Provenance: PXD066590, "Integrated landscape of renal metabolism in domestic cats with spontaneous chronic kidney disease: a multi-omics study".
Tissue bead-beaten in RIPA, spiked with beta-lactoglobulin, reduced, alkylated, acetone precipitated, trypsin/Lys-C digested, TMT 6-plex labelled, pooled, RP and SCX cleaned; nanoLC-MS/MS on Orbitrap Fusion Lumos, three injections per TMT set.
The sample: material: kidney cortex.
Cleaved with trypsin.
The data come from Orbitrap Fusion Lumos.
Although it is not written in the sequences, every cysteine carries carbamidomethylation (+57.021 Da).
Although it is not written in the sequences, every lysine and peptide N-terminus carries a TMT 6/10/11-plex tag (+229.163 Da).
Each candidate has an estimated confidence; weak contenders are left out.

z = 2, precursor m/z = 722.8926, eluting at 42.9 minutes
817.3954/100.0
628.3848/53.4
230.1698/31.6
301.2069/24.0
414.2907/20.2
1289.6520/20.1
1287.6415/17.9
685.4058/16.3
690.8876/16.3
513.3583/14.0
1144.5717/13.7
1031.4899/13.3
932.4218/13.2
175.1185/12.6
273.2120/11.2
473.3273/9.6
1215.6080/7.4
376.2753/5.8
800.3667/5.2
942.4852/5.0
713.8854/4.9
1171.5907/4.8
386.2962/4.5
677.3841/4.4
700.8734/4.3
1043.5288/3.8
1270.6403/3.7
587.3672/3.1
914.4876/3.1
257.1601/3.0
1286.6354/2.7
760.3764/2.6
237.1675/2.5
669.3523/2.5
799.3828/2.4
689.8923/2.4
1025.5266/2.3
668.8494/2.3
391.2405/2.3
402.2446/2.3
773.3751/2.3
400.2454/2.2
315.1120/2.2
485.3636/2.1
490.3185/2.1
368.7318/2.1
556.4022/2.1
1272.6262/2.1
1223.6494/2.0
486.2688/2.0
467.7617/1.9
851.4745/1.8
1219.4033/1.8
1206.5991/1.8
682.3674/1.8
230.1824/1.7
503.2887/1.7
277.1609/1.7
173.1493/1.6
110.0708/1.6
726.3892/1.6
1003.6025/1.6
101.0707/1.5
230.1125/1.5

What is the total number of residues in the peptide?
It contains 11 residues.

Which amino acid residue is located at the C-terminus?
R, that is, arginine.

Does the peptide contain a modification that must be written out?
The answer is no.

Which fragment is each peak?
175.1185 -> y1 +R, 402.2446 -> y3 +QV, 503.2887 -> y4 +T, 760.3764 -> y6 +PC, 817.3954 -> y7 +G, 932.4218 -> y8 +D, 1031.4899 -> y9 +V, 1144.5717 -> y10 +L, 301.2069 -> b1 +A, 414.2907 -> b2 +L, 513.3583 -> b3 +V, 628.3848 -> b4 +D, 685.4058 -> b5 +G, 942.4852 -> b7 +PC, 1043.5288 -> b8 +T, 1171.5907 -> b9 +Q, 257.1601 -> y2-NH3, 486.2688 -> y4-NH3, 799.3828 -> y7-H2O, 800.3667 -> y7-NH3, 1025.5266 -> b8-H2O, 273.2120 -> a1, 386.2962 -> a2, 485.3636 -> a3, 914.4876 -> a7, 713.8854 -> precursor-H2O++, 230.1125 -> internal TQ, 315.1120 -> internal GPC, 101.0707 -> imm(Q), 230.1698 -> intact tag

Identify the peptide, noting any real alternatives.
1. ALVDGPCTQVR [near certain]

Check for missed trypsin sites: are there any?
Count: 0.

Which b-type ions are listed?
b1, b2, b3, b4, b5, b7, b8 and b9.